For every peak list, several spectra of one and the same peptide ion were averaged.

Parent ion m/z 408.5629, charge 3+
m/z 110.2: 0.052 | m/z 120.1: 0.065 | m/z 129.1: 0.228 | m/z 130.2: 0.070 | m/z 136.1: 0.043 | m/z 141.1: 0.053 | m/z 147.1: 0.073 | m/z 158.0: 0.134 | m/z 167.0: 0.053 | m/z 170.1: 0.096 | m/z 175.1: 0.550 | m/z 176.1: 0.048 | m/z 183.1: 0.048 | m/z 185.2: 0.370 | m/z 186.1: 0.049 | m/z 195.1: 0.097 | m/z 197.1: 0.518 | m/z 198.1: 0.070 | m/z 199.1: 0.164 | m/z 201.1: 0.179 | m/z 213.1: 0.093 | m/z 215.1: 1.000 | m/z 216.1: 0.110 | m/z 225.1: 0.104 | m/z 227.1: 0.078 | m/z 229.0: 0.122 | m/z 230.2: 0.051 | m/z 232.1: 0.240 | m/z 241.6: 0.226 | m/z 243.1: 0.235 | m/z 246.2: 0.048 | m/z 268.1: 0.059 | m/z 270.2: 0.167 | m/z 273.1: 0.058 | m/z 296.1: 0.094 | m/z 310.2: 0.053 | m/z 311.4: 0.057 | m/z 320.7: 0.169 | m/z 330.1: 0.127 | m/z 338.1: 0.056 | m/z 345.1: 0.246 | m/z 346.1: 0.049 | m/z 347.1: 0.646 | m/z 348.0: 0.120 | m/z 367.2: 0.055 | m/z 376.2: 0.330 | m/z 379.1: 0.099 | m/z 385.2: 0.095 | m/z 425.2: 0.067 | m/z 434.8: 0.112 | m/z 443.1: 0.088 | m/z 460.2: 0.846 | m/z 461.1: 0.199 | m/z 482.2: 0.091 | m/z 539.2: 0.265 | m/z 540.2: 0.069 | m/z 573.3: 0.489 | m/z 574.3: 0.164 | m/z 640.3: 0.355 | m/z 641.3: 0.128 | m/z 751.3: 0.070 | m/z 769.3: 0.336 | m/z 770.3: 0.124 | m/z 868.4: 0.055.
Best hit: EILVETGHIGR, 0.99
Chemical formula: C53H90N16O17
Bonds covered: 9 of 10
Stretches of unproven order: E1-I2
Peak annotations: y1 (175.1), y2 (232.1), y3 (345.1), y4 (482.2), y4^2 (241.6), y5 (539.2), y5^2 (270.2), y6 (640.3), y6^2 (320.7), y7 (769.3), y7^2 (385.2), y8 (868.4), y8^2 (434.8), b2 (243.1), y1-17 (158.0), y7-18 (751.3), b2-18 (225.1), b3-18 (338.1), a2 (215.1), y5+i (540.2), y6+i (641.3), y7+i (770.3)

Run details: The analysed material came from Zea mays. The spectra were recorded with HCD fragmentation. Fragment m/z values are accurate only to about 0.5.